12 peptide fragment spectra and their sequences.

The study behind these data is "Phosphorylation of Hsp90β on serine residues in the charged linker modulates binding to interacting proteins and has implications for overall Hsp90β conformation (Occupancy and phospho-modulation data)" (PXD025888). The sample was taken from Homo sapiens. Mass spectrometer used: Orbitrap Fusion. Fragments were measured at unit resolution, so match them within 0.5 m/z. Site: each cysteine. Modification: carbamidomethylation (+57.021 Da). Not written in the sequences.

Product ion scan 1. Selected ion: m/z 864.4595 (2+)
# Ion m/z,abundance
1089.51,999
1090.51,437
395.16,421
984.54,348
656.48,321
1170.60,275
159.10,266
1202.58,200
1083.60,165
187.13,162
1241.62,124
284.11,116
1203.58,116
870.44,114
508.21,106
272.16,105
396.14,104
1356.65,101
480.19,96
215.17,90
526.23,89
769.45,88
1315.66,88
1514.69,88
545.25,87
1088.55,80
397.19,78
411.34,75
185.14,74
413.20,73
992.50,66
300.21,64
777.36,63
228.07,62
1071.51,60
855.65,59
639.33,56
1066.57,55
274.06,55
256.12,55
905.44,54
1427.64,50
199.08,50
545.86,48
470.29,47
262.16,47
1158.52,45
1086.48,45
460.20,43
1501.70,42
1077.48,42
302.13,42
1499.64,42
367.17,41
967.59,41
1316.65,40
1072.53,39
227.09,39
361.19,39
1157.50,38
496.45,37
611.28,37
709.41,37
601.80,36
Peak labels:
185.14 → y1+ +R(+10)
411.34 → y3+ +II
777.36 → y6+ +HND
905.44 → y7+ +Q
992.50 → y8+ +S
1089.51 → y9+ +P
545.25 → y9++
1315.66 → y11+ +LL
1501.70 → y12+ +W
227.09 → b2+ +EP
413.20 → b3+ +W
639.33 → b5+ +LL
1088.55 → b9+
395.16 → b3-H2O+
199.08 → a2+
611.28 → a5+
508.21 → b4-H2O+ or y4-H2O+
526.23 → b4+ or y4+
1202.58 → y10+ or b10+
159.10 → W immonium
396.14 → b3-H2O+ 13C
1090.51 → y9+ 13C
1316.65 → y11+ 13C
ID: EPWLLPSQHNDIIR(+10) - firm
Protein match: Neutral alpha-glucosidase AB (GANAB, Q14697)

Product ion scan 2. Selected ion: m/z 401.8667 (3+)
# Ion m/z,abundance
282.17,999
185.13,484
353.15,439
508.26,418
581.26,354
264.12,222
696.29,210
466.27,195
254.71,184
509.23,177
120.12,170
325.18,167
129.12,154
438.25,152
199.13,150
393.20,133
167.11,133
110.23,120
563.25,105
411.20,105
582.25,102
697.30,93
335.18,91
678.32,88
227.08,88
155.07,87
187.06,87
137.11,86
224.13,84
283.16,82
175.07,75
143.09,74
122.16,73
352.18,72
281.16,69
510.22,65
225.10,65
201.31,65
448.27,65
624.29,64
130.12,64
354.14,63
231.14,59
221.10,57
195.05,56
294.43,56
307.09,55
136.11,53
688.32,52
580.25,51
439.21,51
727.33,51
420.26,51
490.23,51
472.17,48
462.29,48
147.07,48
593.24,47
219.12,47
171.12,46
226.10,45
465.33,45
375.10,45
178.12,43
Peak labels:
185.13 → y1+ +R(+10)
282.17 → y2+ +P
411.20 → y3+ +E
508.26 → y4+ +P
254.71 → y4++
224.13 → b2+ +R(+10)G
353.15 → b3+ +E
466.27 → b4+ +L
581.26 → b5+ +D
696.29 → b6+ +D
167.11 → y1-H2O+
264.12 → y2-H2O+
393.20 → y3-H2O+
490.23 → y4-H2O+
335.18 → b3-H2O+
448.27 → b4-H2O+
563.25 → b5-H2O+
678.32 → b6-H2O+
325.18 → a3+
438.25 → a4+
354.14 → b3+ 13C
509.23 → y4+ 13C
582.25 → b5+ 13C
697.30 → b6+ 13C
ID: R(+10)GELDDPEPR(+10) - firm
Protein match: Eukaryotic elongation factor 2 kinase (EEF2K, O00418)

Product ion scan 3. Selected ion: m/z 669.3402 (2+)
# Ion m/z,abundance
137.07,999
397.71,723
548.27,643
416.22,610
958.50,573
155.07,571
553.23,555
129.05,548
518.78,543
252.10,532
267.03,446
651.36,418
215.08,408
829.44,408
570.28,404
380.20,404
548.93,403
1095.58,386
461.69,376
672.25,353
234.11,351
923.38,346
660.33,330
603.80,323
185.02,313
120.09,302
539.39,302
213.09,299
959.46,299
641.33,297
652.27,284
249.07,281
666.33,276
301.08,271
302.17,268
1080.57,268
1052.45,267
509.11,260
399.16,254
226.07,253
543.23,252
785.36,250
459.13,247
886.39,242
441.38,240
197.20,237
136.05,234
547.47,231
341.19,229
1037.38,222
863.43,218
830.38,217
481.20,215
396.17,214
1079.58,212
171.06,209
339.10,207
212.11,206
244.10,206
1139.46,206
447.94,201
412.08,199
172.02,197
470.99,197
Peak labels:
155.07 → y1+ +K(+8)
302.17 → y2+ +F
416.22 → y3+ +N
553.23 → y4+ +H
666.33 → y5+ +I
829.44 → y6+ +Y
958.50 → y7+ +E
1095.58 → y8+ +H
548.27 → y8++
380.20 → b3+ +LEH
509.11 → b4+ +E
672.25 → b5+ +Y
785.36 → b6+ +I
461.69 → b7++ +H
518.78 → b8++ +N
137.07 → y1-H2O+
399.16 → y3-NH3+
215.08 → a2+
481.20 → a4+
660.33 → prec-H2O++
120.09 → F immonium
136.05 → Y immonium
830.38 → y6+ 13C
959.46 → y7+ 13C
ID: LEHEYIHNFK(+8) - firm

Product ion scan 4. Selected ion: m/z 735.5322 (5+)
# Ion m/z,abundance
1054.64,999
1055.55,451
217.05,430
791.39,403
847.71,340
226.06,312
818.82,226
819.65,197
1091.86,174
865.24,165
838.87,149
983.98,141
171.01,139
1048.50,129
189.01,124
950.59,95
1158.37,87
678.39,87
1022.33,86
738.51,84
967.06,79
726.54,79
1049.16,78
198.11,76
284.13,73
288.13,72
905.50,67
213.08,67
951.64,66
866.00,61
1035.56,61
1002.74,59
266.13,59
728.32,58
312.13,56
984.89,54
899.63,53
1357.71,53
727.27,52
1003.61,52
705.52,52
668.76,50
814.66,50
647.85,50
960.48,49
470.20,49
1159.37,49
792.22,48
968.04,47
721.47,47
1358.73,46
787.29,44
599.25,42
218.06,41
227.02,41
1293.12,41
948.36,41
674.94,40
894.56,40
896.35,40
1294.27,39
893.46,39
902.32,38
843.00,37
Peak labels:
284.13 → y2+ +EK(+8)
470.20 → y4+ +GE
599.25 → y5+ +E
728.32 → y6+ +E
1158.37 → y10+
647.85 → y11++ +K(+8)
902.32 → y15++
967.06 → y16++ +E
1293.12 → y21++
1357.71 → y22++ +E
983.98 → y24+++ +VK(+8)
1022.33 → y25+++ +D
1054.64 → y26+++ +P
217.05 → b2+ +TD
288.13 → b3+ +A
960.48 → b9+
266.13 → y2-H2O+
1048.50 → y26-H2O+++
189.01 → a2+
1159.37 → y10+ 13C
ID: TDAPQPDVK(+8)EEEEEK(+8)EEEK(+8)DK(+8)GDEEEEGEEK(+8) - firm
Protein match: Calnexin (CANX, P27824)

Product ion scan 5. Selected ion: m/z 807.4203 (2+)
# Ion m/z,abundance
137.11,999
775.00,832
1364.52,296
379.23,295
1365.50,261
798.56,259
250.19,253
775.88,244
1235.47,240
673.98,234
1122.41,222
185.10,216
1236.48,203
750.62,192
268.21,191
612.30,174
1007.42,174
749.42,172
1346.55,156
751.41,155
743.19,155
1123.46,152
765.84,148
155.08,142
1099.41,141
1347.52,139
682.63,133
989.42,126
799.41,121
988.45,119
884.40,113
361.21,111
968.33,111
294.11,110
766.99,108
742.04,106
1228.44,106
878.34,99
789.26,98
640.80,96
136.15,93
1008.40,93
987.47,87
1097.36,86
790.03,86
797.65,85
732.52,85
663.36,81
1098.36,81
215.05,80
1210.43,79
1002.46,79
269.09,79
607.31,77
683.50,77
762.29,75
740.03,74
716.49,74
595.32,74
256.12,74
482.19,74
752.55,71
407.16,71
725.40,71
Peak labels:
155.08 → y1+ +K(+8)
268.21 → y2+ +L
612.30 → y5+ +SQE
749.42 → y6+ +H
878.34 → y7+ +E
1007.42 → y8+ +E
1122.41 → y9+ +D
1235.47 → y10+ +L
1364.52 → y11+ +E
250.19 → b2+ +LK(+8)
379.23 → b3+ +E
607.31 → b5+ +LD
1002.46 → b8+ +EEH
1346.55 → b11+ +SQE
137.11 → y1-H2O+
595.32 → y5-NH3+
989.42 → y8-H2O+
361.21 → b3-H2O+
673.98 → b11++ or y11-H2O++
798.56 → prec-H2O++
1008.40 → y8+ 13C
1123.46 → y9+ 13C
1236.48 → y10+ 13C
1347.52 → b11+ 13C
1365.50 → y11+ 13C
ID: LK(+8)ELDEEHSQELK(+8) - firm
Protein match: STE20-like serine/threonine-protein kinase (SLK, Q9H2G2)

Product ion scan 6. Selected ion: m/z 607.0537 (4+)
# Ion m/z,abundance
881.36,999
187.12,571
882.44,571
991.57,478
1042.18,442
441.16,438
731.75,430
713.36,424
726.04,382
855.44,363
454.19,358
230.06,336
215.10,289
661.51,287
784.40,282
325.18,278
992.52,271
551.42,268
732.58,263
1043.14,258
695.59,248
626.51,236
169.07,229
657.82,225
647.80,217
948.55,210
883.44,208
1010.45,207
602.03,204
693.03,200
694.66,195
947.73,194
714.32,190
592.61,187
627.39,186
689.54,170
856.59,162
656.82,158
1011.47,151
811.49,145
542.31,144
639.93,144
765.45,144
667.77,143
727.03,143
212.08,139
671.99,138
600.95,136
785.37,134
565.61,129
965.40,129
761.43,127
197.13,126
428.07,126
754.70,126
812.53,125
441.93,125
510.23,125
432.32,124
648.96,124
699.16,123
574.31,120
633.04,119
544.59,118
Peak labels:
325.18 → y3+ +GIK(+8)
454.19 → y4+ +E
713.36 → y7+ +SGD
784.40 → y8+ +A
881.36 → y9+ +P
441.16 → y9++
1010.45 → y10+ +E
693.03 → y13++ +THK(+8)
761.43 → y14++ +H
855.44 → y16++ +ST
991.57 → y19++ +SGQ
1042.18 → y20++ +T
215.10 → b2+ +LT
197.13 → b2-H2O+
187.12 → a2+
714.32 → y7+ 13C
882.44 → y9+ 13C
1011.47 → y10+ 13C
ID: LTQTSGQSTHTHK(+8)EPASGDEGIK(+8) - firm
Protein match: Proliferation marker protein Ki-67 (MKI67, P46013)

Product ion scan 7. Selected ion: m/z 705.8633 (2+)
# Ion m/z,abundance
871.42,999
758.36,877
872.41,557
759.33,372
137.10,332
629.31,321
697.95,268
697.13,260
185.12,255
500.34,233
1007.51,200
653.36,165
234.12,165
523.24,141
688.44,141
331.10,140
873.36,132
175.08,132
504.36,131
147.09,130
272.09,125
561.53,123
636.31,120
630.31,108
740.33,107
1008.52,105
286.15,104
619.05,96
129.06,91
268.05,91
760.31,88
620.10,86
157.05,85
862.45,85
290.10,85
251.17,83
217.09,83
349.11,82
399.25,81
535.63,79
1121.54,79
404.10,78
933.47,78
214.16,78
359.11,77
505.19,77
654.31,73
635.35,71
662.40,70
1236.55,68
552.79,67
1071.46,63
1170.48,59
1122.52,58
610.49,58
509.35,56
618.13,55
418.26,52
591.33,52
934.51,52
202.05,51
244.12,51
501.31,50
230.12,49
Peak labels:
185.12 → y1+ +R(+10)
286.15 → y2+ +T
399.25 → y3+ +L
500.34 → y4+ +T
629.31 → y5+ +E
758.36 → y6+ +E
871.42 → y7+ +L
1007.51 → y8+ +K(+8)
504.36 → y8++
1121.54 → y9+ +N
561.53 → y9++
1236.55 → y10+ +D
619.05 → y10++
662.40 → y11++ +S
175.08 → b2+ +SS
290.10 → b3+ +D
404.10 → b4+ +N
653.36 → b6+ +K(+8)L
268.05 → y2-H2O+
740.33 → y6-H2O+
157.05 → b2-H2O+
272.09 → b3-H2O+
523.24 → b5-NH3+
635.35 → b6-H2O+
636.31 → b6-NH3+
147.09 → a2+
697.13 → prec-H2O++
501.31 → y4+ 13C
630.31 → y5+ 13C
654.31 → b6+ 13C
759.33 → y6+ 13C
872.41 → y7+ 13C
1008.52 → y8+ 13C
1122.52 → y9+ 13C
ID: SSDNK(+8)LEETLTR(+10) - firm
Protein match: ATP-dependent RNA helicase DDX50 (DDX50, Q9BQ39)

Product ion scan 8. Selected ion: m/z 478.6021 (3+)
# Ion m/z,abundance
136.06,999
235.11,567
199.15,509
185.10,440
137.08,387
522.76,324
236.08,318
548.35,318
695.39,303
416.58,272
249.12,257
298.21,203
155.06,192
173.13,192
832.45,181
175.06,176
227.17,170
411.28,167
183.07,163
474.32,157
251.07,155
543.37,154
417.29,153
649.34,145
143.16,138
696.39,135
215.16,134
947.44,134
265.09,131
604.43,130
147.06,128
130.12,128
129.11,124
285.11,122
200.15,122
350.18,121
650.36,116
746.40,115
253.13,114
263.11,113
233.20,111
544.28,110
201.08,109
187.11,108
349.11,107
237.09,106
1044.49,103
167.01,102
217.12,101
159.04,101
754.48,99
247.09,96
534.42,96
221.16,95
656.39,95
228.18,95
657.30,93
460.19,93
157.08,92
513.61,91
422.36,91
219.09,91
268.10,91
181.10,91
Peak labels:
185.10 → y1+ +R(+10)
298.21 → y2+ +L
411.28 → y3+ +L
548.35 → y4+ +H
695.39 → y5+ +F
832.45 → y6+ +H
947.44 → y7+ +D
474.32 → y7++
1044.49 → y8+ +P
522.76 → y8++
604.43 → y9++ +Y
227.17 → b2+ +LL
199.15 → a2+
136.06 → Y immonium
696.39 → y5+ 13C
ID: LLYPDHFHLLR(+10) - firm
Protein match: Serine/threonine-protein phosphatase 5 (PPP5C, P53041)

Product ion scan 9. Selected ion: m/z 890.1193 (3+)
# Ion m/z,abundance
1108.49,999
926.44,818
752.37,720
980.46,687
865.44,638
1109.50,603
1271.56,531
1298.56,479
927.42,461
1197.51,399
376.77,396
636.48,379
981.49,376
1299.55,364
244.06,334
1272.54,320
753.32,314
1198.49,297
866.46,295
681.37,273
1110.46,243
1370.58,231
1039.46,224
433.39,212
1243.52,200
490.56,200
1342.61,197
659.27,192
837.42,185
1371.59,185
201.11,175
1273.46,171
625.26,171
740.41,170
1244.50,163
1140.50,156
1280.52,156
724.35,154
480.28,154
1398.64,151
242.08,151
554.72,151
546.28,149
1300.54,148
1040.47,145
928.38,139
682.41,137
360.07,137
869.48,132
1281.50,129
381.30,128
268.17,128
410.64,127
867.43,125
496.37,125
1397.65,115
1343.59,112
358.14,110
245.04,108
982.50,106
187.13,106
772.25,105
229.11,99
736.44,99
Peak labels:
268.17 → y2+ +IK(+8)
381.30 → y3+ +L
496.37 → y4+ +D
625.26 → y5+ +E
740.41 → y6+ +D
869.48 → y7+ +E
926.44 → y8+ +G
1039.46 → y9+ +I
1140.50 → y10+ +T
1197.51 → y11+ +G
1298.56 → y12+ +T
1397.65 → y13+ +V
480.28 → b4+
681.37 → b6+ +SN
752.37 → b7+ +A
376.77 → b7++
865.44 → b8+ +I
433.39 → b8++
980.46 → b9+ +D
1108.49 → b10+ +Q
554.72 → b10++
1271.56 → b11+ +Y
636.48 → b11++
1370.58 → b12+ +V
736.44 → b13++ +T
724.35 → a7+
837.42 → a8+
1243.52 → a11+
682.41 → b6+ 13C
753.32 → b7+ 13C
866.46 → b8+ 13C
927.42 → y8+ 13C
981.49 → b9+ 13C
1040.47 → y9+ 13C
1109.50 → b10+ 13C
1198.49 → y11+ 13C
1272.54 → b11+ 13C
1299.55 → y12+ 13C
1371.59 → b12+ 13C
ID: R(+10)AEISNAIDQYVTGTIGEDEDLIK(+8) - firm
Protein match: Bifunctional purine biosynthesis protein ATIC (ATIC, P31939)

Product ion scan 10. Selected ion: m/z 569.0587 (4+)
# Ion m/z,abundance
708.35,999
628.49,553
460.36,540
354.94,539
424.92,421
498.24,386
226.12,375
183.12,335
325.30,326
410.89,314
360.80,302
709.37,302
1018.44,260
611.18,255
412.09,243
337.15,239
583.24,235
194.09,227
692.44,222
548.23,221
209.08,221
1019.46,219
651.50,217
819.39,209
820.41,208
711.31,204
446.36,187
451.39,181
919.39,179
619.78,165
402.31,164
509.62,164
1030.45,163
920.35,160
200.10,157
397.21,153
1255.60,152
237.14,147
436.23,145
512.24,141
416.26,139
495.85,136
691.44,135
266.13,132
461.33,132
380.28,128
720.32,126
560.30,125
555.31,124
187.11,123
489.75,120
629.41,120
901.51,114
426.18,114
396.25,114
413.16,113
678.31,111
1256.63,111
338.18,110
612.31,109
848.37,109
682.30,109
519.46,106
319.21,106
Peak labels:
397.21 → y3+ +NQK(+8)
498.24 → y4+ +T
611.18 → y5+ +I
708.35 → y6+ +P
354.94 → y6++
901.51 → y8+ +GK(+8)
1030.45 → y9+ +E
1255.60 → y11+ +PQ
628.49 → y11++
200.10 → b2+ +AQ
337.15 → b3+ +H
436.23 → b4+ +V
583.24 → b5+ +F
711.31 → b6+ +Q
848.37 → b7+ +H
424.92 → b7++
919.39 → b8+ +A
460.36 → b8++
1018.44 → b9+ +V
509.62 → b9++
266.13 → y2-NH3+
451.39 → y8++ or b8-H2O++
612.31 → y5+ 13C
709.37 → y6+ 13C
1256.63 → y11+ 13C
ID: AQHVFQHAVPQEGK(+8)PITNQK(+8) - firm
Protein match: Bleomycin hydrolase (BLMH, Q13867)

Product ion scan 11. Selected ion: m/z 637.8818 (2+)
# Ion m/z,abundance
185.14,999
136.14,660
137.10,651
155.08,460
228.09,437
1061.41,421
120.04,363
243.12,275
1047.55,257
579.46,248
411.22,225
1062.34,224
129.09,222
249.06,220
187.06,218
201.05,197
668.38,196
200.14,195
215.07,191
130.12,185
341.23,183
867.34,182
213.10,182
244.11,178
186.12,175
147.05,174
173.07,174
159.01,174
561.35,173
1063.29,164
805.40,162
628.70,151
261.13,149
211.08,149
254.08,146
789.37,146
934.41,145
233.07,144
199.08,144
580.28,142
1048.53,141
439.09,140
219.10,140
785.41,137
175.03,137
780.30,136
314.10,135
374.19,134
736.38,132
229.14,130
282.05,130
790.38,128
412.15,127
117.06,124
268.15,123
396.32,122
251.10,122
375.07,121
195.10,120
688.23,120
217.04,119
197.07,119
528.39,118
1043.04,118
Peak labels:
155.08 → y1+ +K(+8)
268.15 → y2+ +I
668.38 → y6+
805.40 → y7+ +H
934.41 → y8+ +E
1047.55 → y9+ +I
228.09 → b2+ +VQ
341.23 → b3+ +I
251.10 → y2-NH3+
211.08 → b2-NH3+
789.37 → b7-H2O+
200.14 → a2+
628.70 → prec-H2O++
1048.53 → y9+ 13C
ID: VQIEHISSLIK(+8) - firm
Protein match: 26S proteasome non-ATPase regulatory subunit 11 (PSMD11, O00231)

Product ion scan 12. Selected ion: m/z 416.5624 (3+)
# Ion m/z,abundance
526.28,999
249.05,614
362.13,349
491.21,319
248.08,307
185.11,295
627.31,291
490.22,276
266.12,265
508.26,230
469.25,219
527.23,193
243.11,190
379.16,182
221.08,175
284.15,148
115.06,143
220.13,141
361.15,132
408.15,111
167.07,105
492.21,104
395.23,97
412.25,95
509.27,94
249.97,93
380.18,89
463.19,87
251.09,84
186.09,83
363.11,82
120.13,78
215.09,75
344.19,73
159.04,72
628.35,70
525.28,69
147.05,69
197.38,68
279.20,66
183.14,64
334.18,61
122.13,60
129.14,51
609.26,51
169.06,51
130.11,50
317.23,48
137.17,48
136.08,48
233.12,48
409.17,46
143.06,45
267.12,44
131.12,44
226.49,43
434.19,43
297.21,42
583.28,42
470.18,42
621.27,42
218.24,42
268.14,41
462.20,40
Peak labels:
185.11 → y1+ +R(+10)
284.15 → y2+ +V
412.25 → y3+ +Q
469.25 → y4+ +G
526.28 → y5+ +G
627.31 → y6+ +T
266.12 → b2+ +QH
379.16 → b3+ +L
508.26 → b4+ +E
621.27 → b5+ +I
167.07 → y1-H2O+
395.23 → y3-NH3+
248.08 → b2-H2O+
249.05 → b2-NH3+
361.15 → b3-H2O+
490.22 → b4-H2O+
491.21 → b4-NH3+
362.13 → b6++ or b3-NH3+
470.18 → y4+ 13C
492.21 → b4-NH3+ 13C
509.27 → b4+ 13C
527.23 → y5+ 13C
628.35 → y6+ 13C
ID: QHLEITGGQVR(+10) - firm
Protein match: Glutamine--tRNA ligase (QARS1, P47897)